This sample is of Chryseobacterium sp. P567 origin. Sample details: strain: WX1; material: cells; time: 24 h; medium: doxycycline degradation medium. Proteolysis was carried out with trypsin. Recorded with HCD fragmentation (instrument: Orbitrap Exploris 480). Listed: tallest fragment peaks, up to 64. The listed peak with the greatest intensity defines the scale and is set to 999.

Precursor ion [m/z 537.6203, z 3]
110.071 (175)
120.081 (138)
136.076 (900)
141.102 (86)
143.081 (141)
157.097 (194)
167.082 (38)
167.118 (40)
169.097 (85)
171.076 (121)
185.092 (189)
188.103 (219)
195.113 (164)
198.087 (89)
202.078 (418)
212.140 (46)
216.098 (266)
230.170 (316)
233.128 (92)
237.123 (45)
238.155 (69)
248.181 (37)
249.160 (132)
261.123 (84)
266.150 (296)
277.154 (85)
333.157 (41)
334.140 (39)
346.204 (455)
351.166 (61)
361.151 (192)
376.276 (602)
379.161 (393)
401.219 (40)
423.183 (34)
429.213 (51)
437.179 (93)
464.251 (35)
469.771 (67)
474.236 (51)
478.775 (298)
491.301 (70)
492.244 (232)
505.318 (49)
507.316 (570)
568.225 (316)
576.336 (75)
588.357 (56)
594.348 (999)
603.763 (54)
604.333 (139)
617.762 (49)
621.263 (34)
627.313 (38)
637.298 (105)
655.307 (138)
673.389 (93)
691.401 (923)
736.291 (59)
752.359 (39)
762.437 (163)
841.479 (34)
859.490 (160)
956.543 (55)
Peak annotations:
376.28: y1+ +K(tmt)
507.32: y2+ +M
594.35: y3+ +S
691.40: y4+ +P
346.20: y4++
762.44: y5+ +A
859.49: y6+ +P
956.54: y7+ +P
478.78: y7++
216.10: b2+ +NT
379.16: b3+ +Y
492.24: b4+ +I
655.31: b5+ +Y
752.36: b6+ +P
576.34: y3-H2O+
673.39: y4-H2O+
841.48: y6-H2O+
469.77: y7-H2O++
198.09: b2-H2O+
361.15: b3-H2O+
474.24: b4-H2O+
637.30: b5-H2O+
188.10: a2+
351.17: a3+
464.25: a4+
627.31: a5+
141.10: PA-CO internal
157.10: PS-CO internal
167.08: PS-H2O internal
167.12: PP-CO internal
169.10: PA internal
185.09: PS internal
195.11: PP internal
233.13: YP-CO internal
249.16: YI-CO internal
261.12: YP internal
266.15: PPA internal
277.15: YI internal
429.21: YPPA internal
136.08: Imm-Y
230.17: cleaved tag
Peptide candidates:
- NTYIYPPAPSMK(tmt) (0.99)
Modified residues: a TMT 6/10/11-plex tag on K12 | Chemical formula: C72[13C]4H116N15[15N]O20S | Calculated monoisotopic mass: 1609.8377 Da | Intensity explained: 80% | Backbone bonds with an ion: 10 of 11 | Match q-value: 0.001 | Observed mass: 1609.839 Da | Stretches of unproven order: N1-T2